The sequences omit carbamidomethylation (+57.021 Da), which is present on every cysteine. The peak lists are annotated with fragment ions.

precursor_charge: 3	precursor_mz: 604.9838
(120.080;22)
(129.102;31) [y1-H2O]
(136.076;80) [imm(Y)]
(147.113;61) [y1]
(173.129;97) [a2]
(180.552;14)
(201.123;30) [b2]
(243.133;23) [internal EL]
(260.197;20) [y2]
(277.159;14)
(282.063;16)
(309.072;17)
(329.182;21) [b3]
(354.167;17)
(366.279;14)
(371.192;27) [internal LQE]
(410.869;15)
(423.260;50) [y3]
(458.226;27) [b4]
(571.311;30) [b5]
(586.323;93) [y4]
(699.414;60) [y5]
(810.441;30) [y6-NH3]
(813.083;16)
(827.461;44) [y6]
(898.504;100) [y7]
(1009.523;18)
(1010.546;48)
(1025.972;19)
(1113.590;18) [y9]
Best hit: SLQELESQAQLYYLK
Probability correct: 99%
Chemical formula: C82H129N19O27
Theoretical neutral mass: 1811.9305 Da
Precursor error: -0.5 ppm
Share of listed intensity explained: 79%
Observed mass: 1811.930 Da

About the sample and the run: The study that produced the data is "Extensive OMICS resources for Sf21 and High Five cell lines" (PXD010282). Species in the dataset: Spodoptera frugiperda and Trichoplusia ni. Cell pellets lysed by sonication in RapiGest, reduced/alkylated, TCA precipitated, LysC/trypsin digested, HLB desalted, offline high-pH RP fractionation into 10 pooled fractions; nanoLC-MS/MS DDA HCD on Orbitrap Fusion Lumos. Sample conditions: strain: High Five; material: cells; extract: tryptic peptides, high pH reversed-phase prefractionated; method: MaxQuant Andromeda peak list, HCD FTMS. Proteins were proteolysed with trypsin. Fragment m/z values are singly charged equivalents where a charge could be assigned, and as recorded otherwise.